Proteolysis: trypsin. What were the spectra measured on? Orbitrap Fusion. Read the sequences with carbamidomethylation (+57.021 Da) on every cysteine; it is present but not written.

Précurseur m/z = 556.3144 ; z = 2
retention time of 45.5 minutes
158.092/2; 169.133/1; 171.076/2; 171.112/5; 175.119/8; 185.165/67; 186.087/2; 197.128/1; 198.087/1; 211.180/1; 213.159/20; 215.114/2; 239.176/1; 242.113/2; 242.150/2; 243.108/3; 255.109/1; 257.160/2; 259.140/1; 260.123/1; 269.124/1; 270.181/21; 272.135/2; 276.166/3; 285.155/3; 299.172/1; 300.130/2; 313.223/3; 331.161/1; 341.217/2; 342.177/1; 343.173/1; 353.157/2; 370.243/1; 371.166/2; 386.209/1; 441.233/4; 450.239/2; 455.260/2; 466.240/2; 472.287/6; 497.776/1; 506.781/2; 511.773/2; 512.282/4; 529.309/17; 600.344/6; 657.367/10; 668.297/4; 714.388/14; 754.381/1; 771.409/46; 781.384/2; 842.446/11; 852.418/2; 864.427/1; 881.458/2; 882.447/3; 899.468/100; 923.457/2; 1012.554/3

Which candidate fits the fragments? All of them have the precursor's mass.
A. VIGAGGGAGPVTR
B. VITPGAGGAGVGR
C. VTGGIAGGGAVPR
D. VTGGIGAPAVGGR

Option A, VIGAGGGAGPVTR. The b and y ions that match come to 19 for A, 6 for B, 3 for C and 3 for D.

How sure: 0.99
Peak identities:
158.092 → y1-NH3+
169.133 → internal PV-CO
171.112 → internal IG
175.119 → y1+
185.165 → a2+
186.087 → internal GAG
197.128 → internal PV
213.159 → b2+
242.150 → internal IGA
243.108 → internal GAGG
259.140 → y2-NH3+
270.181 → b3+
276.166 → y2+
299.172 → internal IGAG
313.223 → a4+
341.217 → b4+
386.209 → y9++
441.233 → y11-H2O++
450.239 → y11++
455.260 → b6+
472.287 → y4+
497.776 → y12-H2O++
506.781 → y12++
512.282 → b7+
529.309 → y5+
600.344 → y6+
657.367 → y7+
714.388 → y8+
754.381 → y9-NH3+
771.409 → y9+
842.446 → y10+
881.458 → y11-H2O+
882.447 → y11-NH3+
899.468 → y11+
1012.554 → y12+
Probable second peptide in the scan: STAAISDYQR, 2+, precursor 556.27. Ions: b3+ 260.123, b4+ 331.161, y3+ 466.240, y5+ 668.297, y6+ 781.384, y7+ 852.418, y8+ 923.457